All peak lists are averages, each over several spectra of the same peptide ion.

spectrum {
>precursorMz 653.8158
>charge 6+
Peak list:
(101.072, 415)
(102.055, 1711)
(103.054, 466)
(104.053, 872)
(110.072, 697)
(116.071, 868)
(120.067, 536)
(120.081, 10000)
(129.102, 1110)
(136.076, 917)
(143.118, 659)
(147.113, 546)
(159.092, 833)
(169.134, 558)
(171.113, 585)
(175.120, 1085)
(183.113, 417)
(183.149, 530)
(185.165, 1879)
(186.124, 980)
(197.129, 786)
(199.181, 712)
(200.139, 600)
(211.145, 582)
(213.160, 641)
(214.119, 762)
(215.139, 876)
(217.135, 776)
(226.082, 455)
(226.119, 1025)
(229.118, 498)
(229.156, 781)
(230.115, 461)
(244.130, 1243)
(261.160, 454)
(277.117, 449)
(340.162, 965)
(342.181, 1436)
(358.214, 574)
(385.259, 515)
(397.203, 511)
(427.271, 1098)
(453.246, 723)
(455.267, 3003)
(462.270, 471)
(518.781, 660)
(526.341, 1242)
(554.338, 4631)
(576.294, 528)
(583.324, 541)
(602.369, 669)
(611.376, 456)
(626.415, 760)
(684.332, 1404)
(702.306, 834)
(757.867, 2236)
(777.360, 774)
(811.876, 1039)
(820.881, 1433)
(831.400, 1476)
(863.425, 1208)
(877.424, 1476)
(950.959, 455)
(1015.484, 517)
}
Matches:
  MMRPGEPPTREAAESLFENLFFSEDRYDLSAVGR (confidence 0.90)
Modified residues: none
Formula: C171H261N47O55S2
Intensity explained: 47%
Bonds covered: 13 of 33
Source protein: DNA-directed RNA polymerase subunit beta (rpoB, P0A8V2)
Order not shown by the fragments: M1-E6, P7-E14, N19-L20, S23-E24, R26-D28, L29-G33
Marked peaks: 102.055: Imm-E; 104.053: Imm-M; 120.081: Imm-F; 136.076: Imm-Y; 143.118: int AV-CO; 171.113: int AV; 175.120: y1; 229.118: int DL; 261.160: int LF; 277.117: int FE; 518.781: y9²⁺; 576.294: y10²⁺; 602.369: y6; 684.332: y12²⁺; 702.306: b6; 757.867: y13²⁺; 777.360: b14²⁺; 811.876: b15-H2O²⁺; 820.881: b15²⁺; 831.400: y14²⁺; 863.425: y8-NH3; 877.424: b16²⁺; 950.959: b17²⁺; 1015.484: b18²⁺

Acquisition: The sample material stems from Escherichia coli. Fragmentation method: HCD.